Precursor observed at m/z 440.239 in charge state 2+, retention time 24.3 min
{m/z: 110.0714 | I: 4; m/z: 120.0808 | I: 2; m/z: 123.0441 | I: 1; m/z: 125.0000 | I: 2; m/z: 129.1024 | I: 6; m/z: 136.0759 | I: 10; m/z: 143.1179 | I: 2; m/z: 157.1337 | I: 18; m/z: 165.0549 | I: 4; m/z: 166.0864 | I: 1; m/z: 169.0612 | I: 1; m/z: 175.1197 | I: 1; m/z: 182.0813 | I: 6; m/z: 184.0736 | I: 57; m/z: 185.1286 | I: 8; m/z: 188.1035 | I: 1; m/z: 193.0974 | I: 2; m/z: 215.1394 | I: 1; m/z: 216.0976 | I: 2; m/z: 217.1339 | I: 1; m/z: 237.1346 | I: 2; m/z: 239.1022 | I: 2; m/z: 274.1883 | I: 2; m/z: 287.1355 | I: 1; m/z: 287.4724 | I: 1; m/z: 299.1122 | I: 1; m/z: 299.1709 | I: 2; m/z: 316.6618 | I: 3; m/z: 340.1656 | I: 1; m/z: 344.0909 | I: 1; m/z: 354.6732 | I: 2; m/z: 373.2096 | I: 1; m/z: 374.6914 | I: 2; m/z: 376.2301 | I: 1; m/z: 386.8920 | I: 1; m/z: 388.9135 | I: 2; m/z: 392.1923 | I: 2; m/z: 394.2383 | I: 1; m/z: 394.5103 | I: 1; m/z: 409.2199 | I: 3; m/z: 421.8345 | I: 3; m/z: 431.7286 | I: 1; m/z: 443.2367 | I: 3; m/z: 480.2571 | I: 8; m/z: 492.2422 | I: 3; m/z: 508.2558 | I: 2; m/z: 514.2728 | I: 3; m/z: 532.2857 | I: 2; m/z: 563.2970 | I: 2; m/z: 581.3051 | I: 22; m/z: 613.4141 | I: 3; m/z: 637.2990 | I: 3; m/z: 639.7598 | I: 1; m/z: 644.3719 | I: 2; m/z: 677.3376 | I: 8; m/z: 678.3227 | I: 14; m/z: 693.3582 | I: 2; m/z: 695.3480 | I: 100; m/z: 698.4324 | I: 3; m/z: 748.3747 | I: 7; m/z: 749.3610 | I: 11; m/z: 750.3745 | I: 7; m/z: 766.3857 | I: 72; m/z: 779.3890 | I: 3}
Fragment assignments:
182.0813,y1 +Y
409.2199,y3 +RA
480.2571,y4 +A
581.3051,y5 +T
695.3480,y6 +N
766.3857,y7 +A
185.1286,b2 +IA
299.1709,b3 +N
392.1923,y3-NH3
563.2970,y5-H2O
677.3376,y6-H2O
678.3227,y6-NH3
748.3747,y7-H2O
749.3610,y7-NH3
374.6914,y7-H2O(2+)
157.1337,a2
431.7286,p-NH3(2+)
188.1035,internal NT-CO
216.0976,internal NT
287.1355,internal ANT
443.2367,internal NTAR
136.0759,immonium Y
Peptide: IANTARAY
Confidence: confident
PTMs: none
Matched intensity: 67%
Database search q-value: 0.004
Source protein: Ubiquitin carboxyl-terminal hydrolase 28 (USP28, Q96RU2)
Position in protein: 750-757
Protein's organism: Homo sapiens
Measured neutral mass: 878.463 Da
Stretches of unproven order: R6-A7

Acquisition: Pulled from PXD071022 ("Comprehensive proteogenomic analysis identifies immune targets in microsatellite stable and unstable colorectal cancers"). Source organism: Homo sapiens. Sample conditions: material: primary tumor tissue (colon); clinical group: colorectal adenocarcinoma; extract: HLA class I peptides (W6/32 immunoprecipitation). Which protease was used? None; the peptides were measured undigested. Which instrument? Orbitrap Ascend.